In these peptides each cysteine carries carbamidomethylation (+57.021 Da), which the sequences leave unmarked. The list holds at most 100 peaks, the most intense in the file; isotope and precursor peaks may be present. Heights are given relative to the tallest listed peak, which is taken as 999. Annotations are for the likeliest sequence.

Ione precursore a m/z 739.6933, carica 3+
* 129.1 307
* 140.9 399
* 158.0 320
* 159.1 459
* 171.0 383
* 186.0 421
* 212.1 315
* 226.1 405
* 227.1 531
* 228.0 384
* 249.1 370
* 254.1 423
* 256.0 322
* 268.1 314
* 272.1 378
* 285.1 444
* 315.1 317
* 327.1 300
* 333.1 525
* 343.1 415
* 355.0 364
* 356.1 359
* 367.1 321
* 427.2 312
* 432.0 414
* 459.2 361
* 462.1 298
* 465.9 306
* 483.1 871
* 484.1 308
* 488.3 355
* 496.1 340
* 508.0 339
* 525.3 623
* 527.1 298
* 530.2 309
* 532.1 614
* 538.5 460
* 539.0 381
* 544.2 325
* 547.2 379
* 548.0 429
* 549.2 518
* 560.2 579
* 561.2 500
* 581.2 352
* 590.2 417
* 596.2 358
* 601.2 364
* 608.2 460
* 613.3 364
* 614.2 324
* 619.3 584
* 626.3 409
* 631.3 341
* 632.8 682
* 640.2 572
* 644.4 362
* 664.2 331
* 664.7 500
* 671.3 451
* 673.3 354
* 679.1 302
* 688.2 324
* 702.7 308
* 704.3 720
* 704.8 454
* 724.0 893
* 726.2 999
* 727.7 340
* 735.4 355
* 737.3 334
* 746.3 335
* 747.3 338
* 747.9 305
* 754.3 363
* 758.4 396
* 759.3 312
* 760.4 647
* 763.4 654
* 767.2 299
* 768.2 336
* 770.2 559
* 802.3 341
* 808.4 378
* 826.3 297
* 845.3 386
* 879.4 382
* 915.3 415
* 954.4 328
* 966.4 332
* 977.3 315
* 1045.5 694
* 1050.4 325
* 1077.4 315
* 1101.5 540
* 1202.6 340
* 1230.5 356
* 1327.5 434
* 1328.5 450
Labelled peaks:
mz,ion
159.1,imm W
249.1,a2
333.1,y2
432.0,y3
532.1,b5
560.2,y4
631.3,b6
664.2,y11^2
688.2,y5
915.3,y7
1101.5,y9
1230.5,y10
1327.5,y11
1328.5,y11 M+1
Possible identities:
* EFPASVQMPEGENLQQVWK, good
Mods: none; Molecular formula: C99H149N25O31S; Monoisotopic mass: 2216.0572 Da; Precursor mass error: +0.4 ppm; Bonds covered: 10 of 18; Organism: Trichodesmium erythraeum; Neutral mass: 2216.058 Da

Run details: Species: Trichodesmium erythraeum IMS101. Experimental condition: strain: IMS101. The protein sample was treated with trypsin for digestion. Mass spectrometer: Orbitrap Fusion. Fragments were measured at unit resolution, so match them within 0.5 m/z.